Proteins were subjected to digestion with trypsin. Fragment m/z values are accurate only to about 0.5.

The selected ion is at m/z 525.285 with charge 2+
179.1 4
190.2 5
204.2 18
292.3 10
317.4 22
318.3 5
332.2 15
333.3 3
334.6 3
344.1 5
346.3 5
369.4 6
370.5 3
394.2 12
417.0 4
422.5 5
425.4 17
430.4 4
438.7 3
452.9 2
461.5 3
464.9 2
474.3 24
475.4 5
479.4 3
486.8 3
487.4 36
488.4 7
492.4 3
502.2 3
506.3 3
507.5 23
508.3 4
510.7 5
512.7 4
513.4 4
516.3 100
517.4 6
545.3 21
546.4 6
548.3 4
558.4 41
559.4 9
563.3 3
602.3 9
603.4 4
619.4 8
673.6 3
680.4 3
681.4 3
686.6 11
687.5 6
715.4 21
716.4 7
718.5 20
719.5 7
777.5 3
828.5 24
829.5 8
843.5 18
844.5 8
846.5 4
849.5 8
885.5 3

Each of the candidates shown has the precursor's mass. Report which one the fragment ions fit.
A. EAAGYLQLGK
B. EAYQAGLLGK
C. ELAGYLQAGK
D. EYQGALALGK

EAYQAGLLGK, labeled B. b and y ions matched: 7 for A, 12 for B, 3 for C and 3 for D.

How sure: confident, 99%
Peaks accounted for:
204.2: y2
317.4: y3
430.4: y4
487.4: y5
558.4: y6
686.6: y7
849.5: y8
425.4: y8++
492.4: b4
563.3: b5
846.5: b8
346.3: b3-H2O
474.3: b4-H2O
545.3: b5-H2O
602.3: b6-H2O
715.4: b7-H2O
828.5: b8-H2O
885.5: b9-H2O
516.3: precursor-H2O++
488.4: y5 M+1
559.4: y6 M+1
687.5: y7 M+1
829.5: b8-H2O M+1